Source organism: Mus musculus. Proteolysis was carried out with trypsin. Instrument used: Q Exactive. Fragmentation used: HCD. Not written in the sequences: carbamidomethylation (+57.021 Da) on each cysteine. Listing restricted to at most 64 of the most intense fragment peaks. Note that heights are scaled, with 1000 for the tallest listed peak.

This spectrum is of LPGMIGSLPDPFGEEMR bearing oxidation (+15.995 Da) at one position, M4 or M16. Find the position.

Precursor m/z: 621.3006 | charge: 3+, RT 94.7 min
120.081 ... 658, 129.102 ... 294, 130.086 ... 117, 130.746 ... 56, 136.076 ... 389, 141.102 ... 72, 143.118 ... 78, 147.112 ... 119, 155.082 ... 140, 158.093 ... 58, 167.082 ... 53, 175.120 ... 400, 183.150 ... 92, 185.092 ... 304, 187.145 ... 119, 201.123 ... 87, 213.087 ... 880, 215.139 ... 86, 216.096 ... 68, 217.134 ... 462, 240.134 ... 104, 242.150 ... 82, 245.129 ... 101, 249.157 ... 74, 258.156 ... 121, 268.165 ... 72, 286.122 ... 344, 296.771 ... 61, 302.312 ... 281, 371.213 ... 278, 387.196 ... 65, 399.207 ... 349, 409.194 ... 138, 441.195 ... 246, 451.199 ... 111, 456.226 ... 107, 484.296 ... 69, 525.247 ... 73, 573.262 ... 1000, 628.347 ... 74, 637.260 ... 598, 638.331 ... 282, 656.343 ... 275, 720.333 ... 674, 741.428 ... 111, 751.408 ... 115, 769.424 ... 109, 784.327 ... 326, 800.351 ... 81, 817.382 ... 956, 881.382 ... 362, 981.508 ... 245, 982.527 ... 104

Modified at M16: LPGMIGSLPDPFGEEM[+15.9949]R. M16 fits b4 at 399.207, y5 at 637.260 and y7 at 881.382; the alternative, M4, fails to.

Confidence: 0.99
Assignments: 175.12 is y1 +R | 451.20 is y3 +EM[+15.9949] | 637.26 is y5 +GE | 784.33 is y6 +F | 881.38 is y7 +P | 441.20 is y7++ | 268.17 is b3 +LPG | 399.21 is b4 +M | 656.34 is b7 +IGS | 769.42 is b8 +L | 981.51 is b10 +PD | 158.09 is y1-NH3 | 258.16 is y2-CH4SO | 387.20 is y3-CH4SO | 573.26 is y5-CH4SO | 720.33 is y6-CH4SO | 409.19 is y7-CH4SO++ | 817.38 is y15-H2O++ | 638.33 is b7-H2O | 751.41 is b8-H2O | 183.15 is a2 | 371.21 is a4 | 628.35 is a7 | 741.43 is a8 | 155.08 is PG internal | 185.09 is PD-CO internal | 201.12 is SL internal | 213.09 is PD internal | 217.13 is PF-CO internal | 245.13 is PF internal | 286.12 is PGM internal | 456.23 is PGMIG internal | 120.08 is Imm-F